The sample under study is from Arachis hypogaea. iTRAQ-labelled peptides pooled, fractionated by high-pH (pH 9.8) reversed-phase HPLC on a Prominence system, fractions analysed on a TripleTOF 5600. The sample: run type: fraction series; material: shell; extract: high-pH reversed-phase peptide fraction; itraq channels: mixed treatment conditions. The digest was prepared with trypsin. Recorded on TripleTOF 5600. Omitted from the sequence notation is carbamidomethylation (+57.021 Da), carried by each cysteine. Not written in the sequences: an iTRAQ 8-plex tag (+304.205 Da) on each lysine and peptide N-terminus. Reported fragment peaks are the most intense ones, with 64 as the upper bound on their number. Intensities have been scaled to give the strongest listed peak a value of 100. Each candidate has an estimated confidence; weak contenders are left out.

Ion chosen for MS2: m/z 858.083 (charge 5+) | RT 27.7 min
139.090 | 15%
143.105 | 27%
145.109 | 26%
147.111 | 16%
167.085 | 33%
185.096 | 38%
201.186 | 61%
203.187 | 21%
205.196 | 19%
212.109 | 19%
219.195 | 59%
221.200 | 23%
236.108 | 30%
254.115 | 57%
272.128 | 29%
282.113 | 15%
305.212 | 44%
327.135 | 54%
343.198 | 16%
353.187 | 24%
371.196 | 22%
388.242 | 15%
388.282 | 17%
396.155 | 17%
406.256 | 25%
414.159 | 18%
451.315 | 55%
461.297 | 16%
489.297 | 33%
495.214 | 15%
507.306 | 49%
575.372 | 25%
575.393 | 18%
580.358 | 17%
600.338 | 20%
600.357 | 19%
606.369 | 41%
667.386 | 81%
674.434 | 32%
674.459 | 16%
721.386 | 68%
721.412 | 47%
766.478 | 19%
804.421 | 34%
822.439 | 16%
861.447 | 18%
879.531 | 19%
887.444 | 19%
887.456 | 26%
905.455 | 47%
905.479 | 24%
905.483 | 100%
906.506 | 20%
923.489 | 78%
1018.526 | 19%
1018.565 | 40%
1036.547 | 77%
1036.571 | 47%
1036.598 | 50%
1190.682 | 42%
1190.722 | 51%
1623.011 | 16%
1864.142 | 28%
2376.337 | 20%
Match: TTVDTTLPSSVSTTTNPNDSVVAAKPTILVSEK (90%)
Molecular formula: C165[13C]21H317N46[15N]3O64 | Explained intensity: 42% | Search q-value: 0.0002 | Protein match: D-3-phosphoglycerate dehydrogenase (Ahy_B04g068939, A0A444ZB77) | Location: 63-95 | Observed mass: 4285.379 Da | Order taken from the database: P8-N16, P17-V21, V22-A24, P26-I28, L29-V30
Fragment assignments:
451.315,y1
580.358,y2
667.386,y3
879.531,y5
1190.722,y8
1623.011,y9
1864.142,y12
2376.337,y17
406.256,b1
507.306,b2
606.369,b3
721.412,b4
822.439,b5
923.489,b6
1036.571,b7
489.297,b2-H2O
804.421,b5-H2O
905.483,b6-H2O
1018.565,b7-H2O
414.159,internal PNDS
575.372,internal AAK
305.212,tag ion